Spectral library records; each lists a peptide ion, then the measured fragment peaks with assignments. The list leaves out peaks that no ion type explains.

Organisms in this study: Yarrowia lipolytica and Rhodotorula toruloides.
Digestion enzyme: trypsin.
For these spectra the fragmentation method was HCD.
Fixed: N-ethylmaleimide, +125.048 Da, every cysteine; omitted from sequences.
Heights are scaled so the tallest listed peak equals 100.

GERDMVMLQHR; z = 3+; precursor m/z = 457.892
110.071  8 = imm(H)
156.593  5 = y2++
175.118  32 = y1
212.109  7 = y3-NH3++
277.163  10 = y4++
294.168  4 = y2-H2O
295.121  4 = b5++
295.153  5 = y2-NH3
312.177  35 = y2
342.684  15 = y5++
344.658  4 = b6++
422.228  6 = y3-H2O
423.210  13 = y3-NH3
440.236  81 = y3
536.294  10 = y4-NH3
553.320  95 = y4
561.245  13 = a5
589.240  65 = b5
660.315  26 = a6
667.336  8 = y5-NH3
684.361  83 = y5
688.309  100 = b6
783.432  7 = y6
791.349  15 = a7
819.347  64 = b7
904.437  8 = a8
932.433  11 = b8
Certainty: firm

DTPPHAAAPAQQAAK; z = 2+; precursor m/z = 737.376
110.070  2 = imm(H)
218.150  3 = y2
532.286  13 = y11++
580.814  5 = y12++
619.279  4 = b6
628.806  3 = b13++
629.338  100 = y13++
679.861  22 = y14++
690.325  4 = b7
713.392  11 = y7
728.369  14 = precursor-H2O++
761.351  5 = b8
784.435  5 = y8
855.467  7 = y9
926.506  10 = y10
1063.562  5 = y11
1160.623  13 = y12
Certainty: firm